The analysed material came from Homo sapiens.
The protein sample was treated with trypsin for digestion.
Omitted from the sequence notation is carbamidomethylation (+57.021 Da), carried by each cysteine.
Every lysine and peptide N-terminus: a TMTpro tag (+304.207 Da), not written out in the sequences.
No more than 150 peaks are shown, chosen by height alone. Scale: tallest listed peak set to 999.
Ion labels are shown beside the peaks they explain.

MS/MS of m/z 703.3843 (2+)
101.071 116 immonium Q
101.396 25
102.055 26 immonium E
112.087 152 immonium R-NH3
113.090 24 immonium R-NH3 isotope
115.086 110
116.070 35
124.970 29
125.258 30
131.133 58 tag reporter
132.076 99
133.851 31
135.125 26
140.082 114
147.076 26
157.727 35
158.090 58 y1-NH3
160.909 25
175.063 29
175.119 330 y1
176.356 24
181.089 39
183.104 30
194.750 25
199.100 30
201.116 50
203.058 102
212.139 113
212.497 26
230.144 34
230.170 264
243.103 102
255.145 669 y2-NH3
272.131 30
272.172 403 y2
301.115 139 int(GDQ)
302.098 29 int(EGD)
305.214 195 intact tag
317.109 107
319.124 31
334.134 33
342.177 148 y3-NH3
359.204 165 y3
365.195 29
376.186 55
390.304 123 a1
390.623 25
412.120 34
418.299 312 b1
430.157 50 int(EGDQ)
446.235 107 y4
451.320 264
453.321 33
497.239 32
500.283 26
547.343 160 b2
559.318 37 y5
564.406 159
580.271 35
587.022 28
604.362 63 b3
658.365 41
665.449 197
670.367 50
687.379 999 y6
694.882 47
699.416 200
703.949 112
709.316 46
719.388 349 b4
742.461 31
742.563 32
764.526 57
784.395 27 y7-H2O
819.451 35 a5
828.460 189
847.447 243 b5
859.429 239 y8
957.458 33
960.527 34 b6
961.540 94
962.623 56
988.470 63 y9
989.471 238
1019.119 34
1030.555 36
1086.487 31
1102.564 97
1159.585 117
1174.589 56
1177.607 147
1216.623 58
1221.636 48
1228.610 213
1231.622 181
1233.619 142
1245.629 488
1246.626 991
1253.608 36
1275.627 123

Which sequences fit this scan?
  LEGDQISSPR	99%

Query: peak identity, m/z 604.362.
Ion b3 is the peak at m/z 604.362: the first 3 residues (LEG), charge 1+.